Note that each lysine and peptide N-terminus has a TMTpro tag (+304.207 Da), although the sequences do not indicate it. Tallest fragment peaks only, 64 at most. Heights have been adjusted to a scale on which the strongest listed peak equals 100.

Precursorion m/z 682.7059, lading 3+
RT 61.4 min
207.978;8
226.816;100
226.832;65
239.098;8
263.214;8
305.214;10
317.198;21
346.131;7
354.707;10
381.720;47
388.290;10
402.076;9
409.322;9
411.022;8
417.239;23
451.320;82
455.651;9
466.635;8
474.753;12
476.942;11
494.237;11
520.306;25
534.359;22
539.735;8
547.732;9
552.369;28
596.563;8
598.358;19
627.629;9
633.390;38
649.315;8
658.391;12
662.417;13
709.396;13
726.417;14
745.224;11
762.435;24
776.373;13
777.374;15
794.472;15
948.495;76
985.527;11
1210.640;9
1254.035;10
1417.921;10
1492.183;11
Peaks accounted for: y1 at 451.320 | y2 at 598.358 | y3 at 726.417 | y6 at 985.527 | b2 at 520.306 | b3 at 633.390 | b4 at 762.435 | b6 at 948.495 | y2-64 at 534.359 | y3-64 at 662.417 | y3-17 at 709.396 | cleaved tag at 305.214
Peptide candidates:
- SQLEADLSTAQM(+15.99)K - firm, 99%
Modified residues: oxidation on M12; Theoretical neutral mass: 2045.0960 Da; Source protein: DNA recombination protein rmuC (Bd0545, Q6MQC9); Location: 38-50; Precursor neutral mass: 2045.096 Da; Residues whose order the peaks leave open: S1-Q2, A5-D6, S8-A10

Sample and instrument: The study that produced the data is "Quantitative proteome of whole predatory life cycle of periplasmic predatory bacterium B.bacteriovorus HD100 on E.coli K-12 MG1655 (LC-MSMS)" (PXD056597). The sample was taken from Bdellovibrio bacteriovorus HD100. Sample conditions: strain: HD100 and K-12 MG1655; material: cell pellet; genotype: wild type; medium: Ca/HEPES buffer. Cleaved with trypsin. MS used: Orbitrap Fusion Lumos.